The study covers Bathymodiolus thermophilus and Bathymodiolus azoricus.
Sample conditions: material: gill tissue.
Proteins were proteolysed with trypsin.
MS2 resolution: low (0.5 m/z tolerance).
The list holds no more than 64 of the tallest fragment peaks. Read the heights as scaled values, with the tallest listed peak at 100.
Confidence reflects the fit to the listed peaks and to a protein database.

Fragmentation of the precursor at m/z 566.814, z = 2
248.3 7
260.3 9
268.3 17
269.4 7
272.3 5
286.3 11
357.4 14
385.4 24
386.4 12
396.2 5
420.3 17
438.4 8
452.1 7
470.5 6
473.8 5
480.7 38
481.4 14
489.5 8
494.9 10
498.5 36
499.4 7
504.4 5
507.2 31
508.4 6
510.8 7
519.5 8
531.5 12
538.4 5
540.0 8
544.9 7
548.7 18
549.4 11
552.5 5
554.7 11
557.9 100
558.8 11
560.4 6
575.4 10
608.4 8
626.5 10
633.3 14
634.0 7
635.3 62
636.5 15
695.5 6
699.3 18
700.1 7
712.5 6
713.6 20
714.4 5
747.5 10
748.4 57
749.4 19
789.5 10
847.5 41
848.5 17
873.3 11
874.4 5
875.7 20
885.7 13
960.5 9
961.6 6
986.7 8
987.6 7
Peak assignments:
248.3: y2
420.3: y4
507.2: y5
635.3: y6
748.4: y7
847.5: y8
960.5: y9
480.7: y9 2+
531.5: y10 2+
286.3: b3
385.4: b4
498.5: b5
626.5: b6
713.6: b7
885.7: b9
986.7: b10
268.3: b3-H2O
608.4: b6-H2O
695.5: b7-H2O
357.4: a4
470.5: a5
557.9: precursor-H2O 2+
499.4: b5 13C
749.4: y7 13C
848.5: y8 13C
961.6: y9 13C
Potential peptides:
- ATIVIQSGDTK (0.99)
Mods: none
Formula: C48H85N13O18
Theoretical neutral mass: 1131.6136 Da
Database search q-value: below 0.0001
Observed mass: 1131.613 Da
Stretches of unproven order: G8-D9